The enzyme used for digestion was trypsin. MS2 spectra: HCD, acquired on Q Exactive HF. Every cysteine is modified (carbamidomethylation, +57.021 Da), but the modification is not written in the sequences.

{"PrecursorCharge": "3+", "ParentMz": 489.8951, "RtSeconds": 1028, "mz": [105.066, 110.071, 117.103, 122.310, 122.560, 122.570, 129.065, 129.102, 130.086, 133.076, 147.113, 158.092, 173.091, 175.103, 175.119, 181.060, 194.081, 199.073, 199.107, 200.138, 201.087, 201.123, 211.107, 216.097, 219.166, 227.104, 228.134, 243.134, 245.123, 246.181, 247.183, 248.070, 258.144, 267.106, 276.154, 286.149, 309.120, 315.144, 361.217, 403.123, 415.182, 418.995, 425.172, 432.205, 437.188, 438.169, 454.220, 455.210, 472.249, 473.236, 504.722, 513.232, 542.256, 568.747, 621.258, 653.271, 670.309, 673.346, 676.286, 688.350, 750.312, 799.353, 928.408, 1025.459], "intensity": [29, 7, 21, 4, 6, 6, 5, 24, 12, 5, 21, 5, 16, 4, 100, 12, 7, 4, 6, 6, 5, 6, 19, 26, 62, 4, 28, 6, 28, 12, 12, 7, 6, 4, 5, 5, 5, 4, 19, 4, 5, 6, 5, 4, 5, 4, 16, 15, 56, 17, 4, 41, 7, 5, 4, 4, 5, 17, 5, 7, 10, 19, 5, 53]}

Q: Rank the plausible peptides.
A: VQSQPEEQHEEK
Reliability: 0.99
Competing matches: none in contention

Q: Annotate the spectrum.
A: y8 (1025.459) | y8 2+ (513.232) | b2 (228.134) | y1-H2O (129.102) | y1 (147.113) | b2-NH3 (211.107) | y6 (799.353) | y1-NH3 (130.086) | y4 (542.256) | Imm-H (110.071) | y2-H2O (258.144) | a2 (200.138) | y7 (928.408) | y2 (276.154) | y11-NH3 2+ (676.286) | y5 (670.309) | y9-NH3 2+ (568.747) | int(PEEQH) (621.258) | y8-NH3 2+ (504.722)

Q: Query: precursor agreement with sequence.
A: We calculate m/z 489.8952, so the error is -0.2 ppm.